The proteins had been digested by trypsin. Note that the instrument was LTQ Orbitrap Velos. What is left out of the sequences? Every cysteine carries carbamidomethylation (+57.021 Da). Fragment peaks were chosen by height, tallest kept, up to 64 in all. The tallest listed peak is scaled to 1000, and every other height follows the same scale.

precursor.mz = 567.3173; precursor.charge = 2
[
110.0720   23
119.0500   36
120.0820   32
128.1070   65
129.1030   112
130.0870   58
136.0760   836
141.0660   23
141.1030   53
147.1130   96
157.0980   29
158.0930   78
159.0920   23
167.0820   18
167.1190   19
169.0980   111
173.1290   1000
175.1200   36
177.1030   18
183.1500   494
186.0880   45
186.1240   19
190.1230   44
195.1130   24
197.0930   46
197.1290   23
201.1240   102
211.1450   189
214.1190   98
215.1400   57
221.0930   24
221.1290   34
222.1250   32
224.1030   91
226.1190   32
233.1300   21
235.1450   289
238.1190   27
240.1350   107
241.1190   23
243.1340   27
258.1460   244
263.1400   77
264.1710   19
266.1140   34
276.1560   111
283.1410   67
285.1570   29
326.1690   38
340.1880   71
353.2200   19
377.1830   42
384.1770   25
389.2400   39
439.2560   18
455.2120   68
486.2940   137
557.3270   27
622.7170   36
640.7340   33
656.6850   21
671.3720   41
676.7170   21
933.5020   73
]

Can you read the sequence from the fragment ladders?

Neutral mass 1132.620 Da (precursor m/z 567.3173, 2+).

The y series goes from the C-terminus, and its starting value is water plus a proton (19.018):
y1 147.1130: +128.0952 = K
y2 276.1560: +129.0430 = E
y3 389.2400: +113.0840 = L/I
y4 486.2940: +97.0540 = P
y5 557.3270: +71.0330 = A
y6 671.3720: +114.0450 = N
y8 933.5020: +262.1300 = tentatively V + Y, order unknown
Step from the final y ion to the whole peptide (MH+): 200.13 = tentatively L/I + S, or T + V, order unknown

So far the sequence reads <200.13><262.1300>NAPLEK, with masses in place of the unread parts. Any L could be I.

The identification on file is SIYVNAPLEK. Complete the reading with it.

SI weighs 200.116, for the gap of 200.13.
YV weighs 262.132, for the gap of 262.1300.
Calculated mass 1132.613 Da; observed 1132.620 Da.

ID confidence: confident, 99%
Annotated peaks: {"y1-H2O": 129.1030, "y1-NH3": 130.0870, "imm(Y)": 136.0760, "AP-CO internal": 141.1030, "y1": 147.1130, "NA-CO internal": 158.0930, "AP internal": 169.0980, "a2": 173.1290, "PL-CO internal": 183.1500, "NA internal": 186.0880, "VN-CO internal": 186.1240, "b2": 201.1240, "PL internal": 211.1450, "VN internal": 214.1190, "LE-CO internal": 215.1400, "YV-CO internal": 235.1450, "LE internal": 243.1340, "y2-H2O": 258.1460, "YV internal": 263.1400, "y2": 276.1560, "NAP internal": 283.1410, "VNA internal": 285.1570, "PLE internal": 340.1880, "YVN internal": 377.1830, "y3": 389.2400, "y4": 486.2940, "y5": 557.3270, "y6": 671.3720, "y8": 933.5020}